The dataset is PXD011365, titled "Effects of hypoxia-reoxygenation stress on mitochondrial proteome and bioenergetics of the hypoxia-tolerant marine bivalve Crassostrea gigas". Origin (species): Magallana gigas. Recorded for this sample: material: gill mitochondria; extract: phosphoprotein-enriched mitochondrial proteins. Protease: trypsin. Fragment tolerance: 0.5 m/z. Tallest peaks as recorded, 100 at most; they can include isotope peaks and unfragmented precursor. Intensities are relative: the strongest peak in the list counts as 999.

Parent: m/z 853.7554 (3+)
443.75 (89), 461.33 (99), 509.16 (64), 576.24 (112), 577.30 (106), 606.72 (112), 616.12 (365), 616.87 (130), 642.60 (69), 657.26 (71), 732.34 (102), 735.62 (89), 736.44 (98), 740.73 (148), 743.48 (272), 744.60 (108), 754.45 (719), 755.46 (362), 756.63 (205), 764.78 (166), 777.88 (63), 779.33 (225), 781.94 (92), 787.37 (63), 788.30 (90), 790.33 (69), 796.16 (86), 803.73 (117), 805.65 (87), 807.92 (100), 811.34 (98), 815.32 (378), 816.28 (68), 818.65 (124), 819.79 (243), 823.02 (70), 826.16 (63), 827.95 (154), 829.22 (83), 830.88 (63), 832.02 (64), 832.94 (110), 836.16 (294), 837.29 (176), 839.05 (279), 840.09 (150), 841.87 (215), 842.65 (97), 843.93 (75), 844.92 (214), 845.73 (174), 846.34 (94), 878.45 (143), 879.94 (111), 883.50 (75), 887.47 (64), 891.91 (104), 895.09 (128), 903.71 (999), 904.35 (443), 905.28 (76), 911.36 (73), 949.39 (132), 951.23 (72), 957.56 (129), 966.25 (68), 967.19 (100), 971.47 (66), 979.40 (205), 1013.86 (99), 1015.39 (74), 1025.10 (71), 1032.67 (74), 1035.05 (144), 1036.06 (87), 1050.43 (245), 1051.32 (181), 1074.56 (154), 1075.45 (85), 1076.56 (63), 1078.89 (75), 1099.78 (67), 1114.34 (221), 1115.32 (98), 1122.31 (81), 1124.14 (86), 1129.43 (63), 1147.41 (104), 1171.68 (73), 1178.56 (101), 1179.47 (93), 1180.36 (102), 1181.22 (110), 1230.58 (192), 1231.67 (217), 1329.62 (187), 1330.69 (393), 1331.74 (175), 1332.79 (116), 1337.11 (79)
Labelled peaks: y4 = 461.33, y6 +PV = 657.26, y7 +P = 754.45, y8 +E = 883.50, y12 = 1329.62, y13++ +R = 743.48, y19++ = 1015.39, y22++ +ITD = 1180.36, b9 = 904.35, b11 +VA = 1074.56, b12 +R = 1230.58, b12++ = 616.12, b16++ = 839.05, b17++ +E = 903.71, y7 isotope = 755.46, b9 isotope = 905.28, b11 isotope = 1075.45
Candidate: TVITDSGETVARPEGYEPPVQQSV (very strong, 99%)
Monoisotopic mass: 2558.2500 Da | Mass error: -2.2 ppm | Matched intensity: 31% | Backbone bonds with an ion: 9 of 23 | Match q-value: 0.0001 | Order taken from the database: T1-V2, I3-D5, S6-T9, V10-A11, P13-Y16, P19-V20, Q21-V24